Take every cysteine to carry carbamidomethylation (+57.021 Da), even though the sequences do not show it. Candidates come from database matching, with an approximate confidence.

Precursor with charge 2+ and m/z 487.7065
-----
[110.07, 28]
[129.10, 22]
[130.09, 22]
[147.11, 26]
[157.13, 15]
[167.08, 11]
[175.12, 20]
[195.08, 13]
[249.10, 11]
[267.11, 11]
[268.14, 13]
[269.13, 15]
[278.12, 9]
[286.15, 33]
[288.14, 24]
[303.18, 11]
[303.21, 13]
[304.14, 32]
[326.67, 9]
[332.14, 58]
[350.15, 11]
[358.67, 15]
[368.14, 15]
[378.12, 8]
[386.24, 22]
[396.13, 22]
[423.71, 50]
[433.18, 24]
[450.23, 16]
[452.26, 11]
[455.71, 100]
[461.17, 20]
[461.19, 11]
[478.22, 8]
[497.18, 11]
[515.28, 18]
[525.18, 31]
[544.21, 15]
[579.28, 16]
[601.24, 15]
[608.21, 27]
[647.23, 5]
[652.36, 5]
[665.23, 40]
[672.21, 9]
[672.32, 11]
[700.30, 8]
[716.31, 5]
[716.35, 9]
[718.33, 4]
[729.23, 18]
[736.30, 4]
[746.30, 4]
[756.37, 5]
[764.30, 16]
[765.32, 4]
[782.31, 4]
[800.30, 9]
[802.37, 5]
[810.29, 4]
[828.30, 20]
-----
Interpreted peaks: 147.11 -> y_1 +K | 303.21 -> y_3 +GV | 450.23 -> y_4 +M(ox) | 579.28 -> y_5 +E | 716.35 -> y_6 +H | 358.67 -> y_6++ | 396.13 -> b_3 +(pyro)-QM(ox)H | 525.18 -> b_4 +E | 672.21 -> b_5 +M(ox) | 729.23 -> b_6 +G | 828.30 -> b_7 +V | 129.10 -> y_1-H2O | 130.09 -> y_1-NH3 | 386.24 -> y_4-CH4SO | 515.28 -> y_5-CH4SO | 326.67 -> y_6-CH4SO++ | 350.15 -> y_6-NH3++ | 195.08 -> b_2-CH4SO | 332.14 -> b_3-CH4SO | 378.12 -> b_3-H2O | 461.17 -> b_4-CH4SO | 608.21 -> b_5-CH4SO | 665.23 -> b_6-CH4SO | 764.30 -> b_7-CH4SO | 810.29 -> b_7-H2O | 368.14 -> a_3 | 497.18 -> a_4 | 800.30 -> a_7 | 455.71 -> prec-CH4SO++ | 433.18 -> internal-EM(ox)GV | 110.07 -> H immonium
Leading candidate: (pyro)-QM(ox)HEM(ox)GVK [firm]
Precursor error: -1.3 ppm
Explained intensity: 64%
Bond coverage: 6 of 7
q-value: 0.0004
Precursor neutral mass: 973.398 Da

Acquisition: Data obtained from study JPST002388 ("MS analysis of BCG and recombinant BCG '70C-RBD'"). The protease here was trypsin. The instrument was TripleTOF 5600.